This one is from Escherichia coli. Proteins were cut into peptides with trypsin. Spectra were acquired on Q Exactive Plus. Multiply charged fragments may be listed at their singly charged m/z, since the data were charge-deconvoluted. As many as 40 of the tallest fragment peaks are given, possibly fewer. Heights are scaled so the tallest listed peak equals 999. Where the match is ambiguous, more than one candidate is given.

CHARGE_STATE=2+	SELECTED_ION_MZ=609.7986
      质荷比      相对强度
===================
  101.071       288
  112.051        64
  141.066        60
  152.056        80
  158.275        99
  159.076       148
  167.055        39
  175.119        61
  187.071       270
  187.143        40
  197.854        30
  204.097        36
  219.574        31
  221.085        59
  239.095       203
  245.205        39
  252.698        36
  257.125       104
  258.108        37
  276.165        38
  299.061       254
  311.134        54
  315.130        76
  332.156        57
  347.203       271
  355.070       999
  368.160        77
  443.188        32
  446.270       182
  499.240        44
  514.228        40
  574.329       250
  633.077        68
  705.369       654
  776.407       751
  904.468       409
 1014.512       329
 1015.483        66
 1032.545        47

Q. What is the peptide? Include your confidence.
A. GEQQAMQVATR (very high)

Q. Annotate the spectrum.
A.
* 101.071 = Q immonium
* 159.076 = a(2)
* 175.119 = y(1)
* 187.071 = b(2)
* 257.125 = int. QQ
* 258.108 = int. EQ
* 276.165 = y(2)
* 315.130 = b(3)
* 347.203 = y(3)
* 443.188 = b(4)
* 446.270 = y(4)
* 514.228 = b(5)
* 574.329 = y(5)
* 705.369 = y(6)
* 776.407 = y(7)
* 904.468 = y(8)
* 1014.512 = y(9)-H2O

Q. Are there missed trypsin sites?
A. None.

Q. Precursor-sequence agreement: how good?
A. A theoretical m/z of 609.7984 puts the error at +0.3 ppm.